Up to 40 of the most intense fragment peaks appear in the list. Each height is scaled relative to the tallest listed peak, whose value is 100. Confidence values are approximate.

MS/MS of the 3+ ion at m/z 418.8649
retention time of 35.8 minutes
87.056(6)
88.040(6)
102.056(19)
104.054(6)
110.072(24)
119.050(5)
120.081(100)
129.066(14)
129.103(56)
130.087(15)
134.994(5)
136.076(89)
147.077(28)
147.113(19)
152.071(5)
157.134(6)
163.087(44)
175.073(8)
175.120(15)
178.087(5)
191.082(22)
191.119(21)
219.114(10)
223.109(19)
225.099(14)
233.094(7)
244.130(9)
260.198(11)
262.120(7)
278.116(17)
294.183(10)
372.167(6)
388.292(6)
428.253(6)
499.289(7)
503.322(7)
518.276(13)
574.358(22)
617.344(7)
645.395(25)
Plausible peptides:
1. SSYNDAVSHFK, 0.99
Mods: none
Chemical formula: C55H79N15O19
Residues the ladder does not order: Y3-A6, S8-H9
Fragment annotation:
Imm-N	87.056
Imm-D	88.040
Imm-H	110.072
Imm-F	120.081
y1-H2O	129.103
y1-NH3	130.087
Imm-Y	136.076
a2	147.077
y1	147.113
b2	175.073
internal-SH	225.099
internal-YN	278.116
y2	294.183
internal-SHF	372.167
y4	518.276
y5	617.344

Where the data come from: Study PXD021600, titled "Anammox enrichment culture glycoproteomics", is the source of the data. The study covers Candidatus Kuenenia stuttgartensis and Candidatus Brocadia sapporoensis. Conditions of this sample: material: enrichment culture biomass. Proteolytic enzyme: trypsin. MS2 spectra: HCD, acquired on Q Exactive.